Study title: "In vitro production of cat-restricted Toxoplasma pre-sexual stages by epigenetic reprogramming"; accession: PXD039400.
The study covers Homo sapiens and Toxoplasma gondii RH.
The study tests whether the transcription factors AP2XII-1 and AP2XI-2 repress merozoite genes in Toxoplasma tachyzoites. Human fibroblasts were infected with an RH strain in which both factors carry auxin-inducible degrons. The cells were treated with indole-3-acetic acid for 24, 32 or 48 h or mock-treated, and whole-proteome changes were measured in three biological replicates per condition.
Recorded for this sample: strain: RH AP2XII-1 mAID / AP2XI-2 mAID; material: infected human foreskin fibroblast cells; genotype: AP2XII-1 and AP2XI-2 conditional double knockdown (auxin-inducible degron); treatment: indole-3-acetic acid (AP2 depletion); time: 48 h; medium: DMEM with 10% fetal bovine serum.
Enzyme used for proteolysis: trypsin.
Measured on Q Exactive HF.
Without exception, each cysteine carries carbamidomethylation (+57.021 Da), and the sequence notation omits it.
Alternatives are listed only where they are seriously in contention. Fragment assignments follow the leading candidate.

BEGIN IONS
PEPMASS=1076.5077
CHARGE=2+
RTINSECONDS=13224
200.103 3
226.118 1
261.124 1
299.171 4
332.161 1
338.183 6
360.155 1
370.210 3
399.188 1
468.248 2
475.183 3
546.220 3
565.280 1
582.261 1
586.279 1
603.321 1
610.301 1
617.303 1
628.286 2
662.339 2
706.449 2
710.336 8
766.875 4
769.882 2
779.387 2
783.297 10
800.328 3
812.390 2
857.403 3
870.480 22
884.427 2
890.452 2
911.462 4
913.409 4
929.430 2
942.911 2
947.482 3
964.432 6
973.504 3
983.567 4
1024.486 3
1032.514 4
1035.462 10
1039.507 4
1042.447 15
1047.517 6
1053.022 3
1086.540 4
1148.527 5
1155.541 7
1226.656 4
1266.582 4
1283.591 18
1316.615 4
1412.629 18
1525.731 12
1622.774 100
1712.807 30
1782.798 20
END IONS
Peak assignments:
- b2, 200.103
- b3, 299.171
- int(LW(+31.99)), 332.161
- y2, 338.183
- b4, 370.210
- int(PIEQ), 468.248
- y4, 582.261
- y5-NH3, 783.297
- y5, 800.328
- y6, 913.409
- y7, 1042.447
- y8, 1155.541
- y9-NH3, 1266.582
- y9, 1283.591
- y10, 1412.629
- y11, 1525.731
- y12, 1622.774
- y13, 1782.798
Best hit: AQVACPIEQIELW(+31.99)EDYR - 0.90
Mods: dioxidation on W13
Error: +3.1 ppm
Matched intensity: 58%
Bonds covered: 13 of 16
Protein: Cytochrome c oxidase subunit 6B (BN1205_107860, A0A0F7V4Y2)
Location: 155-171
Taxon: Toxoplasma gondii
Observed mass: 2151.001 Da